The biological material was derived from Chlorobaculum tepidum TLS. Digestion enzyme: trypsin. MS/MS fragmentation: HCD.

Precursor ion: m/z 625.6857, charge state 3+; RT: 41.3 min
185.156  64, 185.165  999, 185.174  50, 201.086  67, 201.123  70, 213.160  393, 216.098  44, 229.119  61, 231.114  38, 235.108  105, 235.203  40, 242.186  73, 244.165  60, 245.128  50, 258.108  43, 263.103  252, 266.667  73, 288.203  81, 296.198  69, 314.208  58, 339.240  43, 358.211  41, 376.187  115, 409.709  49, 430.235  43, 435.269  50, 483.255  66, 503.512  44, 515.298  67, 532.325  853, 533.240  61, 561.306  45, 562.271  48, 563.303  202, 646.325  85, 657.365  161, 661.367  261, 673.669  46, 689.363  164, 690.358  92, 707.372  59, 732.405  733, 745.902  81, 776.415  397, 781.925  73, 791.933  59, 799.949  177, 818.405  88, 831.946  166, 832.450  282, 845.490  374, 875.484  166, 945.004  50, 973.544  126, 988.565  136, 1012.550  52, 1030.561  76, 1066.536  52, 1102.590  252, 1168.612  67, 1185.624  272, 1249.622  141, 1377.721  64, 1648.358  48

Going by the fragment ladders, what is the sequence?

Charge 3+ and m/z 625.6857 put the neutral mass of the precursor at 1874.035 Da.

With water plus a proton (19.018) as the starting point, the y ladder from the C-terminus reads:
y2 288.203: +269.185 = a mass that would fit L/I + R
y3 435.269: +147.066 = F
y4 532.325: +97.056 = P
y5 661.367: +129.042 = E
y6 732.405: +71.038 = A
y7 845.490: +113.085 = L/I
y8 973.544: +128.054 = Q
y9 1102.590: +129.046 = E
y10 1249.622: +147.032 = M(+15.99)
y11 1377.721: +128.099 = K
End of the y ladder to MH+: 497.32 = a gap, not read here

b series (read from the N-terminus; start 1.007, a proton):
b2 213.160: +212.153 = a mass that would fit L/I + V
b3 314.208: +101.048 = T
b ion 1030.561: +716.353 = a gap, not read here

b 314.208 plus y 1377.721 differs from the neutral mass plus two protons by 184.12 = a mass that would fit A + L/I

These singly charged ions give only part of the sequence: [gap 212.153]T[gap 184.12]KM[Oxidation]EQLAEPF[gap 269.185]. Each L may be isoleucine.

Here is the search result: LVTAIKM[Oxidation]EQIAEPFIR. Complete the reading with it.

The gap of 212.153 is LV, calculated 212.152.
The gap of 184.12 is AI, calculated 184.121.
The gap of 269.185 is IR, calculated 269.185.
Total: 1874.034 Da calculated, 1874.035 Da from the precursor.

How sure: secure
Fragment ions:
mz,ion
185.165,a2
201.086,internal AE
201.123,internal VT
213.160,b2
242.186,internal IK
245.128,internal PF
258.108,internal EQ
266.667,y4^2+
288.203,y2
296.198,b3-H2O
314.208,b3
358.211,internal PFI
435.269,y3
515.298,y4-NH3
532.325,y4
533.240,internal KM[Oxidation]EQ
657.365,y11-CH4SO^2+
661.367,y5
689.363,y11^2+
732.405,y6
745.902,y12^2+
799.949,y14-CH4SO^2+
831.946,y14^2+
832.450,y14^2+ isotope
845.490,y7
973.544,y8
1012.550,b9-H2O
1030.561,b9
1102.590,y9
1185.624,y10-CH4SO
1249.622,y10
1377.721,y11